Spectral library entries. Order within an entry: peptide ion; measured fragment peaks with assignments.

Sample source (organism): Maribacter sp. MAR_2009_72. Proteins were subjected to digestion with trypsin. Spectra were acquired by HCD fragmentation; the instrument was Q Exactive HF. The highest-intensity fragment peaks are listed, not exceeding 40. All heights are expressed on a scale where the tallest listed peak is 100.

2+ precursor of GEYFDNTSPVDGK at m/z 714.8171
120.081 13% imm F
129.102 11% y1-H2O
136.076 100% imm Y
141.065 6%
147.111 5% y1
157.132 5%
159.076 11% a2
169.096 4%
175.118 5%
185.128 7%
187.071 21% b2
187.108 13% y2-NH3
204.134 18% y2
258.143 4%
283.144 25% internal YF-CO
300.154 6%
305.111 5%
311.138 8% internal YF
312.156 7% internal PVD
319.161 22% y3
350.135 23% b3
371.228 7%
426.166 7% internal YFD
459.263 4%
497.273 6% y5-H2O
515.282 47% y5
535.300 5%
602.313 22% y6
606.336 5%
703.360 13% y7
817.403 17% y8
818.394 5%
820.465 4%
915.410 9% y9-NH3
917.530 38%
932.430 37% y9
1031.572 27%
1079.499 23% y10
1242.534 4%
1245.667 6%
Assignment confidence: 0.99

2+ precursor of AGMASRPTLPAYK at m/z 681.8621
104.052 22% imm M
110.071 18%
129.102 81% y1-H2O
130.086 37% y1-NH3
136.076 94% imm Y
147.112 66% y1
169.097 13% internal PA
170.592 15%
173.128 19%
175.119 64%
201.123 16%
213.387 21%
304.086 16%
310.176 62% y2
366.187 18%
394.208 21%
437.248 19%
439.251 13%
440.213 26%
478.267 54% y4
491.760 24% b10++
508.288 14% y9-NH3++
527.281 18% b11++
552.310 13% y10++
553.300 19%
574.278 18% b6
618.264 38%
664.372 60%
665.368 89%
672.822 14%
772.373 13% b8
837.398 13%
857.466 21% a9
885.456 79% b9
886.473 20%
1025.555 26% a11
1053.549 100% b11
1188.617 28% a12
1216.593 42% b12
1217.619 16% y11-NH3
Assignment confidence: 0.99

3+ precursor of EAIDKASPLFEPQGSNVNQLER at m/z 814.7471
175.119 21% y1
183.149 11%
214.119 54% internal NV
226.119 29% internal PQ
229.094 18%
274.187 39%
314.182 13%
327.203 13%
342.177 19% internal VNQ
396.225 20%
417.244 11% y3
424.220 14%
441.246 10%
603.797 12%
612.803 16% y11-NH3++
621.315 100% y11++
659.348 31% y5
699.345 14%
716.410 15%
758.421 13% y6
797.355 12%
801.413 51%
872.455 16% y7
907.491 14% b9-H2O
925.498 19% b9
932.468 70%
959.492 16% y8
1016.512 71% y9
1044.495 14%
1072.562 12% b10
1075.530 22%
1131.533 11%
1144.571 17% y10
1183.593 11% b11-H2O
1188.583 60%
1201.611 25% b11
1241.624 80% y11
1287.674 11%
1302.592 31%
1415.688 13%
Assignment confidence: 0.99

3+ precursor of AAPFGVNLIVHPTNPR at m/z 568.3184
120.081 18% imm F
129.102 5%
143.081 7% b2
213.378 5%
217.134 60% internal PF-CO
228.134 8% internal NL
233.165 13%
245.128 19% internal PF
261.159 8%
271.140 16% internal GVN
272.173 7% y2
292.662 9% y5++
302.150 14% internal PFG
341.218 6% internal NLI
361.191 15% y6++
373.227 9%
384.223 14% internal GVNL
401.217 6% internal PFGV
467.265 6% y8++
487.262 6% y4
497.307 5%
520.959 29% y14+++
523.807 6% y9++
580.829 14% y10++
584.315 100% y5
587.279 6%
628.346 14% internal PFGVNL
658.313 6%
658.874 47% y12++
721.374 58% y6
732.409 36% y13++
733.423 13%
741.416 8%
805.384 6%
820.442 56% y7
840.495 5%
876.418 12%
933.526 26% y8
1046.610 7% y9
1160.649 9% y10
Assignment confidence: 0.99